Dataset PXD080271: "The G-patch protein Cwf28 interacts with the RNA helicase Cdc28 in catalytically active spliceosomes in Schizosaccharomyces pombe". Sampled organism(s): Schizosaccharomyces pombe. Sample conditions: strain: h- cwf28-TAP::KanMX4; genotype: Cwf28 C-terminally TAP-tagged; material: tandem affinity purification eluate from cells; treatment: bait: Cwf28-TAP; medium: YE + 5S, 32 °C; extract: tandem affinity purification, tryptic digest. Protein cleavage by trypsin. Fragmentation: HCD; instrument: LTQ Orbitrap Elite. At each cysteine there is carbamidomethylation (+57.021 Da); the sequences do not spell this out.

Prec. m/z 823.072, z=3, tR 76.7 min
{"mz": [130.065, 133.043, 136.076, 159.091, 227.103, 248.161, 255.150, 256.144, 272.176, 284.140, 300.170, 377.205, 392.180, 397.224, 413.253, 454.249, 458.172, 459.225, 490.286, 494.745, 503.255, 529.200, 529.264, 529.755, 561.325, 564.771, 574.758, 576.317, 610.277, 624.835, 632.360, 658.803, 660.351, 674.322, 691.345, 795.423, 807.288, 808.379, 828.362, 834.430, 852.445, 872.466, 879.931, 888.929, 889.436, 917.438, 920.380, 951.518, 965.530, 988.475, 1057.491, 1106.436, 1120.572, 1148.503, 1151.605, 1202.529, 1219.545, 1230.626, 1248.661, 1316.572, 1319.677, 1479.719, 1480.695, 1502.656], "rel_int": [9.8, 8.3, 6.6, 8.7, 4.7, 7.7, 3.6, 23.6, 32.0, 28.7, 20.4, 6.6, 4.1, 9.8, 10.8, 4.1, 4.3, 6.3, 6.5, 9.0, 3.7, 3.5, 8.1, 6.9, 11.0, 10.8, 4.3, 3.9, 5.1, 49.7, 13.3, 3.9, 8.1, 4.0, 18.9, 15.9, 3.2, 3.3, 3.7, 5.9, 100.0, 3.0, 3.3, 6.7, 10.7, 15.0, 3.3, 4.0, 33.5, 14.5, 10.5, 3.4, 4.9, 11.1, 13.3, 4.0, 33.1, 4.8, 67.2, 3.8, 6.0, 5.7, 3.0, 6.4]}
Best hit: WILYDPEACAPWLGYAALETK
Estimated confidence: high
Chemical formula: C117H167N25O32S
Intensity explained: 81%
Bonds covered: 17 of 20
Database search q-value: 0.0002
Protein match: Pre-mRNA-splicing factor cwf4 (cwf4, P87312)
Peak labels:
imm C(cam): 133.043
imm Y: 136.076
imm W: 159.091
PE internal: 227.103
y2: 248.161
PW-CO internal: 256.144
a2: 272.176
PW internal: 284.140
b2: 300.170
y3: 377.205
LYD internal: 392.180
PWL internal: 397.224
b3: 413.253
PEAC internal: 458.172
y4: 490.286
y5: 561.325
b4: 576.317
y11++: 624.835
y6: 632.360
y12++: 660.351
b5: 691.345
y7: 795.423
y8-H2O: 834.430
y8: 852.445
y16-H2O++: 879.931
y16++: 888.929
y16++ iso1: 889.436
b7: 917.438
y9: 965.530
b8: 988.475
b9: 1148.503
y10: 1151.605
b10: 1219.545
y11: 1248.661
y13: 1479.719
b12: 1502.656